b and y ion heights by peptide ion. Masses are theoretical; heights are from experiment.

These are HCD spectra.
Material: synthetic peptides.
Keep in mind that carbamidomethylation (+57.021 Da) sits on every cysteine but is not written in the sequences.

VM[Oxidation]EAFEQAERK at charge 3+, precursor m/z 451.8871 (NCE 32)
> 147.113=4.8 y1
> 152.111=6.0 y2²⁺
> 247.111=24.1 b2
> 252.150=8.4 y4²⁺
> 303.214=31.3 y2
> 316.180=8.4 y5²⁺
> 376.154=24.1 b3
> 380.701=8.4 y6²⁺
> 432.257=32.5 y3
> 447.191=32.5 b4
> 454.235=28.9 y7²⁺
> 489.754=37.4 y8²⁺
> 503.294=100.0 y4
> 554.275=38.5 y9²⁺
> 594.259=13.3 b5
> 627.793=41.0 y10²⁺
> 631.352=79.5 y5
> 723.302=3.6 b6
> 760.395=62.6 y6
> 907.463=56.6 y7
> 978.500=34.9 y8
> 1107.543=6.0 y9

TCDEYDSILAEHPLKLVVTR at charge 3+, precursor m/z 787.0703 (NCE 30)
> 175.119=9.1 y1
> 262.086=49.1 b2
> 375.235=3.6 y3
> 377.113=18.2 b3
> 506.155=14.6 b4
> 531.843=7.3 y9²⁺
> 587.388=9.1 y5
> 631.883=18.2 y11²⁺
> 669.218=5.5 b5
> 688.425=25.5 y12²⁺
> 744.967=16.4 y13²⁺
> 788.483=34.5 y14²⁺
> 845.996=40.0 y15²⁺
> 925.619=36.4 y8
> 927.528=58.2 y16²⁺
> 992.049=40.0 y17²⁺
> 1049.563=100.0 y18²⁺
> 1062.678=12.7 y9
> 1129.578=9.1 y19²⁺
> 1191.721=7.3 y10
> 1262.758=12.7 y11

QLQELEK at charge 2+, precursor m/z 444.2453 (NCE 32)
> 147.113=100.0 y1
> 242.150=18.6 b2
> 276.155=59.3 y2
> 323.674=3.4 y5²⁺
> 389.239=57.6 y3
> 518.282=50.8 y4
> 646.341=52.5 y5
> 741.378=8.5 b6
> 759.425=16.9 y6

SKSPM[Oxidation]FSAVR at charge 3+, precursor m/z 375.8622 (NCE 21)
> 175.119=12.0 y1
> 200.613=5.0 b4²⁺
> 216.134=16.0 b2
> 216.632=7.0 y4²⁺
> 274.131=38.0 b5²⁺
> 274.187=20.0 y2
> 290.166=6.0 y5²⁺
> 303.166=6.0 b3
> 345.224=72.0 y3
> 347.665=7.0 b6²⁺
> 363.684=2.0 y6²⁺
> 391.181=11.0 b7²⁺
> 400.219=33.0 b4
> 412.210=28.0 y7²⁺
> 432.257=97.0 y4
> 455.726=27.0 y8²⁺
> 519.774=16.0 y9²⁺
> 547.254=43.0 b5
> 579.325=100.0 y5
> 694.323=8.0 b6
> 726.360=3.0 y6

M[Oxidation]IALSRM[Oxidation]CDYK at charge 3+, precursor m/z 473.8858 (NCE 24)
> 147.113=7.0 y1
> 261.127=10.0 b2
> 310.176=62.0 y2
> 332.164=8.0 b3
> 425.203=1.0 y3
> 444.689=2.0 y6²⁺
> 445.248=2.0 b4
> 488.205=17.0 y7²⁺
> 544.747=21.0 y8²⁺
> 555.741=9.0 b9²⁺
> 580.265=100.0 y9²⁺
> 636.807=15.0 y10²⁺